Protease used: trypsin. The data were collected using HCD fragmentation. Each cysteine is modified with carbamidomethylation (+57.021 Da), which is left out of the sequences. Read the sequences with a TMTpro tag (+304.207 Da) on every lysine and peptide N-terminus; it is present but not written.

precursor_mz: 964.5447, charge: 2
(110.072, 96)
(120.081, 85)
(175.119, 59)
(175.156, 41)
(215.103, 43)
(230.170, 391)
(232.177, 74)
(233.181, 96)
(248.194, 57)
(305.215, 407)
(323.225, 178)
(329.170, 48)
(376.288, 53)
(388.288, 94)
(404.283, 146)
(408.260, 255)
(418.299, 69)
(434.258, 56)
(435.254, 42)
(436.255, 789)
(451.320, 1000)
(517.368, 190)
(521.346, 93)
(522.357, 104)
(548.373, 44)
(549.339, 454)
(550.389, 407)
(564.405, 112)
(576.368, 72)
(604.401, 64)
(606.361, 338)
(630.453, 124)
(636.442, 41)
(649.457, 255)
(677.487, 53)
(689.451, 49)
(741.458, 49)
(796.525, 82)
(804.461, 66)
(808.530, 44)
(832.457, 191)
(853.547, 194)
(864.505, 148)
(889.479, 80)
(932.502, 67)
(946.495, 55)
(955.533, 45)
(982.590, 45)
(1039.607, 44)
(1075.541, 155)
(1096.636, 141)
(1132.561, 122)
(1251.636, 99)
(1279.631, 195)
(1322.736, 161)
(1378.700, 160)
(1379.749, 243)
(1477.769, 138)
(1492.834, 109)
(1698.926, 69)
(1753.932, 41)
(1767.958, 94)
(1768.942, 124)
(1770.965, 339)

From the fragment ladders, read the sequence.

The precursor's neutral mass is 1927.075 Da, given m/z 964.5447 and charge 2+.

y series from the C-terminal end, starting value H2O + H+ (19.018):
y1 451.320: +432.302 = K(+304.21)
y2 550.389: +99.069 = V
y3 649.457: +99.068 = V
y4 796.525: +147.068 = F
y5 853.547: +57.022 = G
y6 982.590: +129.043 = E
y7 1039.607: +57.017 = G
y8 1096.636: +57.029 = G
y10 1322.736: +226.100 = a gap consistent with E + P
y11 1379.749: +57.013 = G
y12 1492.834: +113.085 = L/I
Step from the last y ion to MH+: 435.25 = M with the terminal +304.21

The b ladder begins at 1.007 (a proton) and is read from the N-terminus:
b1 436.255: +435.248 = M with the terminal +304.21
b2 549.339: +113.084 = L/I
b3 606.361: +57.022 = G
b5 832.457: +226.096 = a gap consistent with E + P
b6 889.479: +57.022 = G
b7 946.495: +57.016 = G
b8 1075.541: +129.046 = E
b9 1132.561: +57.020 = G
b10 1279.631: +147.070 = F
b11 1378.700: +99.069 = V
b12 1477.769: +99.069 = V
What remains between the final b ion and the whole peptide (MH+, less water)? 432.30 = K(+304.21)

What the steps support is MLG<gap 226.096>GGEGFVVK; they leave the rest open. Each L may be isoleucine.

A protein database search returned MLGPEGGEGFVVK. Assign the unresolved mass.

Gap 226.096 -> PE (226.095)
Whole peptide: calculated 1927.073 Da, measured 1927.075.

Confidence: 0.99
Interpreted peaks: 120.081 -> Imm-F, 305.215 -> tag ion, 408.260 -> a1, 436.255 -> b1, 451.320 -> y1, 521.346 -> a2, 549.339 -> b2, 550.389 -> y2, 606.361 -> b3, 649.457 -> y3, 796.525 -> y4, 804.461 -> a5, 832.457 -> b5, 853.547 -> y5, 889.479 -> b6, 946.495 -> b7, 955.533 -> prec-H2O++, 982.590 -> y6, 1039.607 -> y7, 1075.541 -> b8, 1096.636 -> y8, 1132.561 -> b9, 1251.636 -> a10, 1279.631 -> b10, 1322.736 -> y10, 1378.700 -> b11, 1379.749 -> y11, 1477.769 -> b12, 1492.834 -> y12